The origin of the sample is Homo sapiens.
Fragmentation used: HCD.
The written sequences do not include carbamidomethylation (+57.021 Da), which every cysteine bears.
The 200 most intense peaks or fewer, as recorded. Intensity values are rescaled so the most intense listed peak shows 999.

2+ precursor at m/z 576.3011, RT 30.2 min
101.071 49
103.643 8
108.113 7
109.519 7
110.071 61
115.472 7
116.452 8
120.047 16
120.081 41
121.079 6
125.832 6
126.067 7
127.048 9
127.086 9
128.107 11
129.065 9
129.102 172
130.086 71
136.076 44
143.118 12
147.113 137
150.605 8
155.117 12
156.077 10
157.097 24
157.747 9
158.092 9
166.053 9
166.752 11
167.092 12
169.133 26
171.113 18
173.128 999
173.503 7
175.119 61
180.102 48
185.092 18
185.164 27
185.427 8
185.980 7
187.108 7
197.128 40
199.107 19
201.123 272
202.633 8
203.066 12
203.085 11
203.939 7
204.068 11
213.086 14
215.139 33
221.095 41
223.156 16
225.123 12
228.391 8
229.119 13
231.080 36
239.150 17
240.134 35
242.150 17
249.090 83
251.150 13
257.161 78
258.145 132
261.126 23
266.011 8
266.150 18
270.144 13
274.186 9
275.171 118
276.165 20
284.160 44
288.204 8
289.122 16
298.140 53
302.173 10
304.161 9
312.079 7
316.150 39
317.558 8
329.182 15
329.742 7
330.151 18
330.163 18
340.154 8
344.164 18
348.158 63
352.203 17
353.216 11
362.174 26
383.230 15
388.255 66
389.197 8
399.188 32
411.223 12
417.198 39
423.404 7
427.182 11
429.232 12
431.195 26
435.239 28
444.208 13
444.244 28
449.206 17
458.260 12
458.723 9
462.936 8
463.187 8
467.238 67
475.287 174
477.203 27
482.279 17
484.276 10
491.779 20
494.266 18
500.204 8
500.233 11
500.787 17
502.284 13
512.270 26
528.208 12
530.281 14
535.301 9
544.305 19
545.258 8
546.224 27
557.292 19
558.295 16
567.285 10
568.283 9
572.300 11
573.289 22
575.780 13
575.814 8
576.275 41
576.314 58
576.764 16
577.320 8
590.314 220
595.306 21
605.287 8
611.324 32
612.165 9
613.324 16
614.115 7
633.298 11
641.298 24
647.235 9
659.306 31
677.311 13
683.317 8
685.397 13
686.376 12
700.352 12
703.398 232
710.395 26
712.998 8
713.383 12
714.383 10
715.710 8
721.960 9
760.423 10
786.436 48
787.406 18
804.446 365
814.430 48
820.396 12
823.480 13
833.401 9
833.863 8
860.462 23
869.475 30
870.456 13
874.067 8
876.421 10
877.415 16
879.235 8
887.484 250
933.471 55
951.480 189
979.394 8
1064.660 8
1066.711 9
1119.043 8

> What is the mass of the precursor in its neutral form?
The calculation (m/z − 1.00728) × 2 returns 1150.588 Da.

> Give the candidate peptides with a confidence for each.
1) SLM[+15.9949]TLDSLQK (confidence 99%)

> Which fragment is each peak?
101.071 immonium Q
129.102 y1-H2O
130.086 y1-NH3
147.113 y1
173.128 a2
197.128 int TL-H2O
201.123 b2
203.066 int DS
215.139 int TL
221.095 int M[+15.9949]T-CO
229.119 int LD
231.080 int M[+15.9949]T-H2O
242.150 int LQ
249.090 int M[+15.9949]T
257.161 y2-H2O
258.145 y2-NH3
261.126 int LM[+15.9949]
275.171 y2
284.160 b3-CH4SO
298.140 int LDS-H2O
316.150 int LDS
329.182 int SLQ
330.151 b3-H2O
330.163 int TLD
344.164 int LM[+15.9949]T-H2O
348.158 b3
352.203 y6++
362.174 int LM[+15.9949]T
388.255 y3
417.198 int TLDS
429.232 int LDSL
431.195 b4-H2O
444.208 int DSLQ
449.206 b4
458.260 y4-NH3
467.238 y8-H2O++
475.287 y4
477.203 int M[+15.9949]TLD
544.305 precursor-CH4SO++
572.300 y5-H2O
573.289 y5-NH3
590.314 y5
659.306 b6-H2O
677.311 b6
686.376 y6-NH3
700.352 b7-CH4SO
703.398 y6
786.436 y7-H2O
804.446 y7
887.484 y8-CH4SO
933.471 y8-H2O
951.480 y8

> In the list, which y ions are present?
y1, y2, y3, y4, y5, y6, y7 and y8.

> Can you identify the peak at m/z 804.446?
The peak at m/z 804.446 comes from y7, that is, the last 7 residues (TLDSLQK), charge 1+.

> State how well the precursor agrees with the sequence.
The m/z calculates to 576.3025, so the error is -2.4 ppm.